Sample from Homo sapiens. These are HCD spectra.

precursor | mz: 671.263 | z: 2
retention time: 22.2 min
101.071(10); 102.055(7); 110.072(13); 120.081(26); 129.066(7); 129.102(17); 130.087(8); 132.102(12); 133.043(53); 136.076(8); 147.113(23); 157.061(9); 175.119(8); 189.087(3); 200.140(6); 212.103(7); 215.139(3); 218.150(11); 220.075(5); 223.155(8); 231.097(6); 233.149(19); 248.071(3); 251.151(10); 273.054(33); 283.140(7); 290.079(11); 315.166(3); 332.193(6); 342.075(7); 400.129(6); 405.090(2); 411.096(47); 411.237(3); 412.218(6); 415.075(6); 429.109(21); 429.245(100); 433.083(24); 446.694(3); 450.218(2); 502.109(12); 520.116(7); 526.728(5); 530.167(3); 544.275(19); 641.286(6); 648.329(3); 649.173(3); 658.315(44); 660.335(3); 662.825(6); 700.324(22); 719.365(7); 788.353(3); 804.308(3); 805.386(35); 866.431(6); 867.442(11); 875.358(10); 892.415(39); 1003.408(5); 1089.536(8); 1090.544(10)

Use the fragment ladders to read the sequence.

The precursor ion (m/z 671.263, charge 2+) has a neutral mass of 1340.511 Da.

y-ion series, C-terminus onward, starting at 19.018 (water plus a proton):
y1 147.113: +128.095 = K
y2 218.150: +71.037 = A
y3 332.193: +114.043 = N
y4 429.245: +97.052 = P
y5 544.275: +115.030 = D
y6 658.315: +114.040 = N
y7 805.386: +147.071 = F
y8 892.415: +87.029 = S
MH+ minus the last y ion: 449.10 = a gap of unknown composition

Sequence with mass gaps: <449.10>SFNDPNAK.

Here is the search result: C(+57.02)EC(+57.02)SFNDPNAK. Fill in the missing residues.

The gap of 449.10 is C(+57.02)EC(+57.02), calculated 449.104.
The peptide's calculated mass is 1340.513 Da.

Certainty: high
Identified fragments: y4 429.245, a1 133.043, y6 658.315, y8 892.415, y7 805.386, imm F 120.081, y1 147.113, y5 544.275, y1-H2O 129.102, y2 218.150, b2 290.079, y1-NH3 130.087, internal PN 212.103, imm E 102.055, internal PNA 283.140, y6-NH3 641.286, y4-NH3 412.218, y2-H2O 200.140, y3 332.193, internal C(+57.02)S-CO 220.075, y9 2+ 526.728, internal C(+57.02)S 248.071, y4-H2O 411.237, y3-NH3 315.166, y7-NH3 788.353